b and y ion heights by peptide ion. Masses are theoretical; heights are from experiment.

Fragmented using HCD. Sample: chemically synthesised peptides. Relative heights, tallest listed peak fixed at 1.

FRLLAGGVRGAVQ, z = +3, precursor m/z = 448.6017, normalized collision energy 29
- productMz = 147.076 | ab = 1.00 | ion = y1
- productMz = 599.364 | ab = 0.93 | ion = b12 2+
- productMz = 549.830 | ab = 0.91 | ion = b11 2+
- productMz = 514.312 | ab = 0.08 | ion = b10 2+
- productMz = 530.345 | ab = 0.07 | ion = b4
- productMz = 485.801 | ab = 0.06 | ion = b9 2+
- productMz = 246.145 | ab = 0.06 | ion = y2
- productMz = 304.177 | ab = 0.05 | ion = b2
- productMz = 417.261 | ab = 0.04 | ion = b3
- productMz = 601.382 | ab = 0.04 | ion = b5
- productMz = 743.416 | ab = 0.03 | ion = y8
- productMz = 715.425 | ab = 0.02 | ion = b7
- productMz = 301.195 | ab = 0.02 | ion = b5 2+
- productMz = 658.404 | ab = 0.01 | ion = b6
- productMz = 686.394 | ab = 0.01 | ion = y7
- productMz = 814.453 | ab = 0.01 | ion = y9
- productMz = 1098.653 | ab = 0.01 | ion = b11
- productMz = 265.676 | ab = 0.01 | ion = b4 2+
- productMz = 629.373 | ab = 0.01 | ion = y6
- productMz = 358.216 | ab = 0.01 | ion = b7 2+
- productMz = 209.134 | ab = 0.01 | ion = b3 2+
- productMz = 329.705 | ab = 0.01 | ion = b6 2+
- productMz = 374.203 | ab = 0.01 | ion = y4
- productMz = 343.701 | ab = 0.01 | ion = y7 2+
- productMz = 372.212 | ab = 0.01 | ion = y8 2+
- productMz = 407.730 | ab = 0.01 | ion = y9 2+

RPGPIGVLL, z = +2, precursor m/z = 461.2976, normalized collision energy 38
- productMz = 578.341 | ab = 1.00 | ion = b6
- productMz = 677.409 | ab = 1.00 | ion = b7
- productMz = 132.102 | ab = 0.37 | ion = y1
- productMz = 245.186 | ab = 0.30 | ion = y2
- productMz = 790.493 | ab = 0.21 | ion = b8
- productMz = 254.161 | ab = 0.07 | ion = b2
- productMz = 521.319 | ab = 0.07 | ion = b5
- productMz = 339.208 | ab = 0.06 | ion = b7 2+
- productMz = 289.674 | ab = 0.03 | ion = b6 2+
- productMz = 311.183 | ab = 0.03 | ion = b3
- productMz = 408.235 | ab = 0.01 | ion = b4

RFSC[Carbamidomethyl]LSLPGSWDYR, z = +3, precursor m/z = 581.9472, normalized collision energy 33
- productMz = 880.395 | ab = 1.00 | ion = y7
- productMz = 338.182 | ab = 0.52 | ion = y2
- productMz = 751.356 | ab = 0.46 | ion = b6
- productMz = 440.701 | ab = 0.45 | ion = y7 2+
- productMz = 783.342 | ab = 0.39 | ion = y6
- productMz = 864.440 | ab = 0.35 | ion = b7
- productMz = 551.240 | ab = 0.25 | ion = b4
- productMz = 726.321 | ab = 0.14 | ion = y5
- productMz = 664.324 | ab = 0.10 | ion = b5
- productMz = 376.181 | ab = 0.09 | ion = b6 2+
- productMz = 639.289 | ab = 0.06 | ion = y4
- productMz = 175.119 | ab = 0.06 | ion = y1
- productMz = 453.209 | ab = 0.05 | ion = y3
- productMz = 391.209 | ab = 0.04 | ion = b3
- productMz = 1080.511 | ab = 0.02 | ion = y9
- productMz = 276.123 | ab = 0.02 | ion = b4 2+
- productMz = 993.479 | ab = 0.02 | ion = y8
- productMz = 497.243 | ab = 0.02 | ion = y8 2+
- productMz = 785.361 | ab = 0.02 | ion = b13 2+
- productMz = 332.665 | ab = 0.01 | ion = b5 2+
- productMz = 304.177 | ab = 0.01 | ion = b2
- productMz = 1018.514 | ab = 0.01 | ion = b9
- productMz = 1105.546 | ab = 0.01 | ion = b10

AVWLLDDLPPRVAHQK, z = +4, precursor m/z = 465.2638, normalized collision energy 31
- productMz = 466.775 | ab = 1.00 | ion = y8 2+
- productMz = 638.344 | ab = 0.35 | ion = y11 2+
- productMz = 694.886 | ab = 0.30 | ion = y12 2+
- productMz = 638.856 | ab = 0.28 | ion = b11 2+
- productMz = 523.317 | ab = 0.24 | ion = y9 2+
- productMz = 357.192 | ab = 0.20 | ion = b3
- productMz = 580.830 | ab = 0.15 | ion = y10 2+
- productMz = 418.248 | ab = 0.14 | ion = y7 2+
- productMz = 171.113 | ab = 0.13 | ion = b2
- productMz = 932.542 | ab = 0.12 | ion = y8
- productMz = 470.276 | ab = 0.11 | ion = b4
- productMz = 751.428 | ab = 0.09 | ion = y13 2+
- productMz = 311.519 | ab = 0.07 | ion = y8 3+
- productMz = 835.490 | ab = 0.06 | ion = y7
- productMz = 275.171 | ab = 0.06 | ion = y2
- productMz = 147.113 | ab = 0.05 | ion = y1
- productMz = 412.230 | ab = 0.03 | ion = y3
- productMz = 583.360 | ab = 0.03 | ion = b5
- productMz = 813.414 | ab = 0.02 | ion = b7
- productMz = 483.267 | ab = 0.02 | ion = y4
- productMz = 582.336 | ab = 0.01 | ion = y5

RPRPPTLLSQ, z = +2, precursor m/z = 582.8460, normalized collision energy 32
- productMz = 147.076 | ab = 1.00 | ion = y1
- productMz = 1008.584 | ab = 0.94 | ion = y9
- productMz = 509.811 | ab = 0.94 | ion = b9 2+
- productMz = 234.108 | ab = 0.93 | ion = y2
- productMz = 755.430 | ab = 0.81 | ion = y7
- productMz = 466.295 | ab = 0.60 | ion = b8 2+
- productMz = 410.262 | ab = 0.54 | ion = b3
- productMz = 409.753 | ab = 0.44 | ion = b7 2+
- productMz = 911.531 | ab = 0.29 | ion = y8
- productMz = 254.161 | ab = 0.28 | ion = b2
- productMz = 931.584 | ab = 0.19 | ion = b8
- productMz = 353.211 | ab = 0.12 | ion = b6 2+
- productMz = 347.193 | ab = 0.10 | ion = y3
- productMz = 818.500 | ab = 0.07 | ion = b7

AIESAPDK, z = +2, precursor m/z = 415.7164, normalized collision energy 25
- productMz = 646.304 | ab = 1.00 | ion = y6
- productMz = 185.128 | ab = 0.28 | ion = b2
- productMz = 359.193 | ab = 0.23 | ion = y3
- productMz = 517.262 | ab = 0.22 | ion = y5
- productMz = 147.113 | ab = 0.06 | ion = y1
- productMz = 759.388 | ab = 0.03 | ion = y7
- productMz = 430.230 | ab = 0.03 | ion = y4
- productMz = 380.198 | ab = 0.03 | ion = y7 2+

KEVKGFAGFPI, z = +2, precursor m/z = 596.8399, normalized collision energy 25
- productMz = 229.155 | ab = 1.00 | ion = y2
- productMz = 964.525 | ab = 0.48 | ion = b9
- productMz = 531.293 | ab = 0.12 | ion = b10 2+
- productMz = 482.766 | ab = 0.04 | ion = b9 2+
- productMz = 376.223 | ab = 0.02 | ion = y3
- productMz = 760.435 | ab = 0.02 | ion = b7
- productMz = 485.308 | ab = 0.02 | ion = b4
- productMz = 1064.578 | ab = 0.02 | ion = y10
- productMz = 817.457 | ab = 0.02 | ion = b8
- productMz = 357.213 | ab = 0.02 | ion = b3
- productMz = 935.535 | ab = 0.02 | ion = y9
- productMz = 689.398 | ab = 0.02 | ion = b6
- productMz = 258.145 | ab = 0.01 | ion = b2
- productMz = 433.245 | ab = 0.01 | ion = y4
- productMz = 708.372 | ab = 0.01 | ion = y7
- productMz = 504.282 | ab = 0.01 | ion = y5
- productMz = 542.330 | ab = 0.01 | ion = b5
- productMz = 132.102 | ab = 0.01 | ion = y1
- productMz = 409.232 | ab = 0.01 | ion = b8 2+
- productMz = 418.737 | ab = 0.01 | ion = y8 2+
- productMz = 380.721 | ab = 0.01 | ion = b7 2+
- productMz = 651.350 | ab = 0.01 | ion = y6
- productMz = 468.271 | ab = 0.01 | ion = y9 2+